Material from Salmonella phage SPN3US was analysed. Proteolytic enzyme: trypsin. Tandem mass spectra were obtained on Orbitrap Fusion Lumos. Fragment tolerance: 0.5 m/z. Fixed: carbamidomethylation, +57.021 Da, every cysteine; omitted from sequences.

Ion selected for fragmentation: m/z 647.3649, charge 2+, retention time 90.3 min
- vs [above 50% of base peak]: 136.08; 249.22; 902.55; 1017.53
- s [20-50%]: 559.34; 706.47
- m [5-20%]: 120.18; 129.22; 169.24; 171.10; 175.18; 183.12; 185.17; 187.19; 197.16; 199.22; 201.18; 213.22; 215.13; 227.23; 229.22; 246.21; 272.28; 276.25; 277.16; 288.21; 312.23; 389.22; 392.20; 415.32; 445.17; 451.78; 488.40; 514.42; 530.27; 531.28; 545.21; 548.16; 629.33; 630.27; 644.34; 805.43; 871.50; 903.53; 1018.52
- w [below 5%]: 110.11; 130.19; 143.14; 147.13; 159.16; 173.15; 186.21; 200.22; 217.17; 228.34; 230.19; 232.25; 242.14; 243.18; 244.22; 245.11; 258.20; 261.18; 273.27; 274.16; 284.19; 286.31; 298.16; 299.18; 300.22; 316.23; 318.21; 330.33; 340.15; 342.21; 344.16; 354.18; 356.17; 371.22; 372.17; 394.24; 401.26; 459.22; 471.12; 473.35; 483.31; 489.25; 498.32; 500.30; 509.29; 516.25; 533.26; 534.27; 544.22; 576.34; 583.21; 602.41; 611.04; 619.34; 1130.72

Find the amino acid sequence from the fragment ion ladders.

The precursor, m/z 647.3649 with charge state 2+, has neutral mass 1292.715 Da.

Start at 19.018 (water plus a proton) and follow the y series from the C-terminus:
y1 175.18: +156.16 = R
y2 276.25: +101.07 = T
y3 389.22: +112.97 = L/I
y4 488.40: +99.18 = V
y5 559.34: +70.94 = A
y6 706.47: +147.13 = F
y7 805.43: +98.96 = V
y8 902.55: +97.12 = P
y9 1017.53: +114.98 = D
y10 1130.72: +113.19 = L/I
From the end of the y ladder to the whole peptide (MH+): 163.00 = Y

For the b series, read from the N-terminus and start from a proton (1.007):
b2 277.16: +276.15 = a gap (could be E + F, or E + M(+15.99), or L/I + Y, in either order)
b3 392.20: +115.04 = D
b4 489.25: +97.05 = P

The peptide that matches is YIDPVFAVLTR, with a calculated mass of 1292.713 Da. Note that the steps do not separate L from I.

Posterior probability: 99%
Identified fragments: 120.18 Imm-F; 175.18 y1; 249.22 a2; 258.20 y2-H2O; 276.25 y2; 277.16 b2; 371.22 y3-H2O; 389.22 y3; 392.20 b3; 451.78 y8^2; 488.40 y4; 489.25 b4; 559.34 y5; 706.47 y6; 805.43 y7; 902.55 y8; 903.53 y8 13C; 1017.53 y9; 1130.72 y10